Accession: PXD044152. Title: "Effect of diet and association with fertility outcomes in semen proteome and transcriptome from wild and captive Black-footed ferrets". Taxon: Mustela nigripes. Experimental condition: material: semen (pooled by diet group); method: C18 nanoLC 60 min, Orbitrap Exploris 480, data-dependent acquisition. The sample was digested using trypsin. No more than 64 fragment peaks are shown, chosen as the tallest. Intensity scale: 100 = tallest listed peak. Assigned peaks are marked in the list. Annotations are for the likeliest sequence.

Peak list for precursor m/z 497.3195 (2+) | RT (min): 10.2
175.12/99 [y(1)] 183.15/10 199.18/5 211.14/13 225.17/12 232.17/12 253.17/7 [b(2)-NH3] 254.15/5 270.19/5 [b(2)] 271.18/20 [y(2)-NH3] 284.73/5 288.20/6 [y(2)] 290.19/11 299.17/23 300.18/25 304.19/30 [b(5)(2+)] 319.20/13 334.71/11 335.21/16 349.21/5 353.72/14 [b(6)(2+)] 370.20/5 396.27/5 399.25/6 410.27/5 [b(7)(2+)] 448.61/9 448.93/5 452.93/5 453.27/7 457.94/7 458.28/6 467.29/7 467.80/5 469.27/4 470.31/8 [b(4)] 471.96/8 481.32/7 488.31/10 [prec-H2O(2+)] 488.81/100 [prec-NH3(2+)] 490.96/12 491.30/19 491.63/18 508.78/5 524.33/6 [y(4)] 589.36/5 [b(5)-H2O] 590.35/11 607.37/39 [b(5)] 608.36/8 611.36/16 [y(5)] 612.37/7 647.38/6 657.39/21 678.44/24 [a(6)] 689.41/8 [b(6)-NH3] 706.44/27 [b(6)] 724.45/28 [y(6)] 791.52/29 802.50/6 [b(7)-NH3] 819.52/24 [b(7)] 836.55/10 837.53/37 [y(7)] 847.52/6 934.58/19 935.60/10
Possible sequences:
- RLISHVIR | 99%
Elemental formula: C44H80N16O10
Error: +0.1 ppm
Bonds covered: 7 of 7
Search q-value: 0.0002
Observed mass: 992.624 Da
Order not shown by the fragments: none